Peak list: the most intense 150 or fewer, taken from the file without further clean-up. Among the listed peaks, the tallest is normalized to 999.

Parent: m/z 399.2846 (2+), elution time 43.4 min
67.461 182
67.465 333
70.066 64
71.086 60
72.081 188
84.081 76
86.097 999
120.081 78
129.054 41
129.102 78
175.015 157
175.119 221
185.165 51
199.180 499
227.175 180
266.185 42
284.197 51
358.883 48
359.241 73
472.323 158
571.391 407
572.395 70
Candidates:
#1 LIVIAIR, probability 95%
Mods: none | Elemental formula: C38H72N10O8 | Share of listed intensity explained: 70% | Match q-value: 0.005 | Protein's organism: Saccharomyces cerevisiae | Observed mass: 796.555 Da | Order not fixed by the main ion series: A5-I6
Annotated peaks: 72.081 imm(V), 86.097 imm(L/I), 175.119 y1, 199.180 a2, 227.175 b2, 284.197 int. VIA, 359.241 y3, 472.323 y4, 571.391 y5, 572.395 y5 iso1

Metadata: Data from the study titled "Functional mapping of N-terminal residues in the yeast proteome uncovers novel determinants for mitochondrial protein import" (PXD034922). Species of origin: Saccharomyces cerevisiae. Experimental condition: strain: BY4741; material: cells; genotype: ARD1-protein A tagged; treatment: bait Ard1p (NatA); extract: IgG affinity purification of translating ribosomes (sel-TRAP). Proteins were cut into peptides with trypsin. Spectra were acquired by HCD fragmentation; the instrument was Q Exactive.